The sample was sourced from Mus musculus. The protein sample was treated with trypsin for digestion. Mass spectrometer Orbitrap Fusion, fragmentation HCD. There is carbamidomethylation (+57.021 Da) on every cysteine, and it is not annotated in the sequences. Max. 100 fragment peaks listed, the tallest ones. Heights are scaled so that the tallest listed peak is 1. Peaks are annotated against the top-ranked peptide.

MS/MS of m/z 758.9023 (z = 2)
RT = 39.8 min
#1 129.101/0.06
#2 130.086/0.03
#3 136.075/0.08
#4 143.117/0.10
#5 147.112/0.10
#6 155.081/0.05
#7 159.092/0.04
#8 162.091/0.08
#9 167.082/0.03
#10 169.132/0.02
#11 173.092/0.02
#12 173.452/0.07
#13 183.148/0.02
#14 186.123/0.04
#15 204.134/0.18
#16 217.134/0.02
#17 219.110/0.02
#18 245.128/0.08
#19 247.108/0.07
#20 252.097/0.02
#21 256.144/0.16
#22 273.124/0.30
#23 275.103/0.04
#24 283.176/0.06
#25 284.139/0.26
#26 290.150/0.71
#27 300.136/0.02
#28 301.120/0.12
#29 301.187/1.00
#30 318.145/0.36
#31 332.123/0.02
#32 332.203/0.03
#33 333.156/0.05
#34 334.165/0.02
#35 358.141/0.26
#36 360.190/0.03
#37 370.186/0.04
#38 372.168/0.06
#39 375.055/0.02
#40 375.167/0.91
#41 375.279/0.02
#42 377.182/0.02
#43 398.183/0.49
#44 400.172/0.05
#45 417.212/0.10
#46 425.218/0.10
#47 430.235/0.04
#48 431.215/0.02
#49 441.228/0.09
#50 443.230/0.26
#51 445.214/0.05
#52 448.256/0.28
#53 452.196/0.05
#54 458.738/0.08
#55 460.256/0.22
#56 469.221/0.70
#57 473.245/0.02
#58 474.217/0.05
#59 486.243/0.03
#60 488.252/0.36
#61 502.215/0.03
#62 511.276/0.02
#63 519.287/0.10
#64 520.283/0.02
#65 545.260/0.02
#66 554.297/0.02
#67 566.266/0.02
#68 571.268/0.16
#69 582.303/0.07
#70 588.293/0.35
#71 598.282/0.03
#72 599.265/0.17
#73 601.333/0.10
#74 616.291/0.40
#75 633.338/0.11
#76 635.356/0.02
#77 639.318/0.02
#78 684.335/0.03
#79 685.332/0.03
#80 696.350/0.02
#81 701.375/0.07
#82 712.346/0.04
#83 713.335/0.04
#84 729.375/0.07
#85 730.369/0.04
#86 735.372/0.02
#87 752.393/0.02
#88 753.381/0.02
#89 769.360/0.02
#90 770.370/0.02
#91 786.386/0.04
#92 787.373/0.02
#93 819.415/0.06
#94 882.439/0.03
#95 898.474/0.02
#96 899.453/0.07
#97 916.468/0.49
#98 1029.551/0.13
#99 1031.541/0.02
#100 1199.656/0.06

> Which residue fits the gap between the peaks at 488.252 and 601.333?
They sit 113.081 apart, and that matches leucine or isoleucine (L/I) (residue mass 113.084).

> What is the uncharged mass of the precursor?
Mass (neutral) 1515.790 Da, computed as (m/z − 1.00728) × 2.

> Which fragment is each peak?
- y1-H2O, 129.101
- y1-NH3, 130.086
- imm(Y), 136.075
- y1, 147.112
- b1, 155.081
- imm(W), 159.092
- y2-H2O, 186.123
- y2, 204.134
- internal FP-CO, 217.134
- internal FP, 245.128
- internal PW-CO, 256.144
- y3-H2O, 283.176
- internal PW, 284.139
- a2, 290.150
- b2-H2O, 300.136
- b2-NH3, 301.120
- y3, 301.187
- b2, 318.145
- internal NAF, 333.156
- b3-NH3, 358.141
- internal WNA, 372.168
- b3, 375.167
- internal PWN, 398.183
- y4, 448.256
- y8^2+, 458.738
- a4, 460.256
- internal PWNA, 469.221
- b4, 488.252
- y5, 519.287
- b5, 601.333
- internal PWNAF, 616.291
- y6, 633.338
- y7, 819.415
- y8-NH3, 899.453
- y8, 916.468
- y9, 1029.551
- y11, 1199.656

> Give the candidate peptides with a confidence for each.
(+26)-QYGIIPWNAFPGK
Assignment confidence: strong, 90%
Lower-ranked matches: none found

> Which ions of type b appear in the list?
b1, b2, b3, b4 and b5.

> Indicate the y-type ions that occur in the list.
y1, y2, y3, y4, y5, y6, y7, y8, y9 and y11.

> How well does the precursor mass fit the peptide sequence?
The m/z should be 758.9010 in theory, so the error is +1.7 ppm.